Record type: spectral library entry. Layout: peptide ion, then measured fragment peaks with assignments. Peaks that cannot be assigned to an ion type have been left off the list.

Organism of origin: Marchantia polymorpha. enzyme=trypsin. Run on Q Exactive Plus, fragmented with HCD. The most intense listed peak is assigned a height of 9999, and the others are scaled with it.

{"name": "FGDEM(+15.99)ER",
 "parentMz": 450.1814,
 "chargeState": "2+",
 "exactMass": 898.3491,
 "data": [[120.081, 9999, "Imm-F"], [752.283, 2644, "y6"], [688.286, 1993, "y6-CH4SO"], [175.119, 1706, "y1"], [695.265, 1127, "y5"], [631.269, 881, "y5-CH4SO"], [102.055, 860, "Imm-E"], [205.097, 739, "b2"], [177.102, 704, "a2"], [516.240, 454, "y4-CH4SO"], [580.242, 416, "y4"], [304.160, 387, "y2"], [302.099, 378, "int(GDE)"], [320.125, 312, "b3"], [441.177, 270, "precursor-H2O++"], [158.093, 262, "y1-NH3"]]}
How sure: confident, 99%

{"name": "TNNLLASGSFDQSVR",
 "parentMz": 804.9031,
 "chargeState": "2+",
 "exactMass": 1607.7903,
 "data": [[1053.494, 9999, "y10"], [982.455, 7068, "y9"], [1166.580, 6226, "y11"], [330.140, 5082, "b3"], [895.419, 4611, "y8"], [216.098, 4277, "b2"], [443.224, 3532, "b4"], [175.119, 2608, "y1"], [120.081, 1931, "Imm-F"], [489.278, 1698, "y4"], [228.134, 1282, "int(NL)"], [101.071, 1205, "Imm-Q"], [112.087, 1169, "Imm-R-NH3"], [415.229, 1168, "a4"], [604.306, 1056, "y5"], [426.195, 926, "b4-NH3"], [539.282, 887, "b5-NH3"], [342.175, 779, "int(NNL)"], [838.395, 706, "y7"], [751.368, 661, "y6"]]}
How sure: confident, 99%

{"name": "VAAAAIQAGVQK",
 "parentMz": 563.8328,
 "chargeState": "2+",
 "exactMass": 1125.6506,
 "data": [[171.112, 9999, "b2"], [143.118, 7987, "a2"], [242.149, 7309, "b3"], [285.155, 6381, "int(GVQ)"], [814.475, 6161, "y8"], [743.440, 6000, "y7"], [956.550, 5507, "y10"], [630.355, 4436, "y6"], [885.513, 4143, "y9"], [502.298, 4023, "y5"], [214.118, 3110, "int(AAA)"], [313.186, 2954, "b4"], [431.261, 2624, "y4"], [147.112, 2442, "y1"], [129.102, 2369, "y1-H2O"], [1027.587, 2330, "y11"], [384.224, 2085, "b5"], [143.081, 1971, "int(AA)"], [613.330, 1778, "y6-NH3"], [258.144, 1483, "y2-NH3"], [257.159, 1327, "y2-H2O"], [285.191, 1286, "a4"], [275.170, 1230, "y2"], [115.086, 1058, "int(AA-CO)"], [130.086, 1030, "y1-NH3"], [101.071, 909, "Imm-Q"], [228.134, 817, "int(VQ)"]]}
How sure: confident, 99%

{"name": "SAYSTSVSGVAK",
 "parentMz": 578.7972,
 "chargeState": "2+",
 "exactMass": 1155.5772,
 "data": [[136.076, 9999, "Imm-Y"], [835.451, 4238, "y9"], [200.139, 2932, "y2-H2O"], [131.081, 2717, "a2"], [748.421, 2375, "y8"], [159.076, 1944, "b2"], [647.370, 1866, "y7"], [998.515, 1564, "y10"], [129.102, 1437, "y1-H2O"], [228.134, 1272, "int(GVA)"], [147.113, 1261, "y1"], [461.271, 1130, "y5"], [218.149, 925, "y2"], [322.140, 843, "b3"], [560.343, 716, "y6"], [130.086, 662, "y1-NH3"], [324.190, 530, "y7++"], [783.353, 496, "b8"], [365.708, 487, "y8-H2O++"], [374.239, 472, "y4"]]}
How sure: confident, 99%